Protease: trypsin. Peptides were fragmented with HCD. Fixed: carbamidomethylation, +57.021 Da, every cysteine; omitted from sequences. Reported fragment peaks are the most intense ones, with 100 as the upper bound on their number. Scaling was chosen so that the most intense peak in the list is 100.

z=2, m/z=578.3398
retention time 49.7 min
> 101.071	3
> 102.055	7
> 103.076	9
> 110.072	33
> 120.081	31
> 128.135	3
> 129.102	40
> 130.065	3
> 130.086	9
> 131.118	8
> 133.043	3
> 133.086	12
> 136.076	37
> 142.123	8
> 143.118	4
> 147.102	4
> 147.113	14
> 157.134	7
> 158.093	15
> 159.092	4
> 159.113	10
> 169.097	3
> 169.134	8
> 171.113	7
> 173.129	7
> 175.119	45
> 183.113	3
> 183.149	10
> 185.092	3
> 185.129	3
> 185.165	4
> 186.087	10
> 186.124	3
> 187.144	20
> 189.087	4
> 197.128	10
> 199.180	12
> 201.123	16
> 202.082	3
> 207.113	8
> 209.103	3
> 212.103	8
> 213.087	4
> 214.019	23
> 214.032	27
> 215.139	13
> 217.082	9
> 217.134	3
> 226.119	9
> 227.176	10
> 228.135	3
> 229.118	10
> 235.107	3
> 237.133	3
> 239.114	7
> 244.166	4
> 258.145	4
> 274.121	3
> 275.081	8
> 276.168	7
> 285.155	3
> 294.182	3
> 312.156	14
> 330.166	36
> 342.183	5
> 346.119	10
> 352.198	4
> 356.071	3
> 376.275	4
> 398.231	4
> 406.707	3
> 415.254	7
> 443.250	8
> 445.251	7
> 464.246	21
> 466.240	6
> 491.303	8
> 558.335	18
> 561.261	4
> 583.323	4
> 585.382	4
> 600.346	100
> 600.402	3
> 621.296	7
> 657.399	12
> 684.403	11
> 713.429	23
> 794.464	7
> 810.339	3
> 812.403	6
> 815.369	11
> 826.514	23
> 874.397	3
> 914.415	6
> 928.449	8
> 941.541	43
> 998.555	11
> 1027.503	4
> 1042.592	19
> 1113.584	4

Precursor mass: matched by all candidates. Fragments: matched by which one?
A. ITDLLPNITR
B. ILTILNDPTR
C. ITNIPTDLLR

Selected: A, ITDLLPNITR.

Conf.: high, 99%
Interpreted peaks:
  600.346 y5
  175.119 y1
  941.541 y8
  330.166 b3
  826.514 y7
  713.429 y6
  187.144 a2
  1042.592 y9
  158.093 y1-NH3
  312.156 b3-H2O
  215.139 b2
  197.128 b2-H2O
  443.250 b4
  415.254 a4
  276.168 y2
  583.323 y5-NH3